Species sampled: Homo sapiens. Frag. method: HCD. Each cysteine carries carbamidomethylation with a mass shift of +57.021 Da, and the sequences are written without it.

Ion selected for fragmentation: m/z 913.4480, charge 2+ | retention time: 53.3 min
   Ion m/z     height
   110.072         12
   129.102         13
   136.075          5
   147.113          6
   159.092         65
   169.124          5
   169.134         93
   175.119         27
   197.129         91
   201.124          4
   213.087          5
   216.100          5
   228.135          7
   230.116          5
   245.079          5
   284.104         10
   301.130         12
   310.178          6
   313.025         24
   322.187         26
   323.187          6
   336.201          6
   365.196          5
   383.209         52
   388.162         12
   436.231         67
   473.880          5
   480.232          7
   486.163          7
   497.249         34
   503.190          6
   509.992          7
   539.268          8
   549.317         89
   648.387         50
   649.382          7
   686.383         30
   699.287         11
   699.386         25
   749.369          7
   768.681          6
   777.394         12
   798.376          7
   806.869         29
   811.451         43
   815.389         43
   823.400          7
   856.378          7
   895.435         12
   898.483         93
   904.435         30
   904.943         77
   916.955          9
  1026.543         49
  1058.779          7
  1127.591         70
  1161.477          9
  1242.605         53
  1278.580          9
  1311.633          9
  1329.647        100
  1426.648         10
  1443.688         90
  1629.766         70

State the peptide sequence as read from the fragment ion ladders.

The 2+ precursor at m/z 913.4480 corresponds to a neutral mass of 1824.881 Da.

Reading from the C-terminal end, the y series starts at water plus a proton (19.018):
y1 175.119: +156.101 = R
y2 322.187: +147.068 = F
y3 436.231: +114.044 = N
y4 549.317: +113.086 = L/I
y5 648.387: +99.070 = V
y6 811.451: +163.064 = Y
y7 898.483: +87.032 = S
y8 1026.543: +128.060 = Q
y9 1127.591: +101.048 = T
y10 1242.605: +115.014 = D
y11 1329.647: +87.042 = S
y12 1443.688: +114.041 = N
y13 1629.766: +186.078 = W
Beyond the last y ion, up to the whole peptide (MH+): 196.12 = a mass that would fit P + V

Stepping through the b ions from the N-terminus, beginning from a proton (1.007):
b2 197.129: +196.122 = a mass that would fit P + V
b3 383.209: +186.080 = W
b4 497.249: +114.040 = N

Reading, N- to C-terminus: [gap 196.122]WNSDTQSYVLNFR (unresolved stretches are given as masses). Read L as L or I.

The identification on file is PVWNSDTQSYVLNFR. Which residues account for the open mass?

- PV: calculated 196.121, observed 196.122
Its calculated mass is 1824.879 Da, and the precursor gives 1824.881.

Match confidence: 99%
Labelled peaks: 175.119 y1, 322.187 y2, 436.231 y3, 549.317 y4, 648.387 y5, 811.451 y6, 898.483 y7, 1026.543 y8, 1127.591 y9, 1242.605 y10, 1329.647 y11, 1443.688 y12, 1629.766 y13, 815.389 y13(2+), 197.129 b2, 383.209 b3, 497.249 b4, 1311.633 y11-H2O, 1426.648 y12-NH3, 806.869 y13-NH3(2+), 365.196 b3-H2O, 480.232 b4-NH3, 1161.477 b10-NH3, 169.134 a2, 904.435 precursor-H2O(2+), 904.943 precursor-NH3(2+), 216.100 int(QS), 228.135 int(LN), 230.116 int(TQ), 301.130 int(WN), 388.162 int(WNS), 503.190 int(WNSD), 136.075 imm Y, 159.092 imm W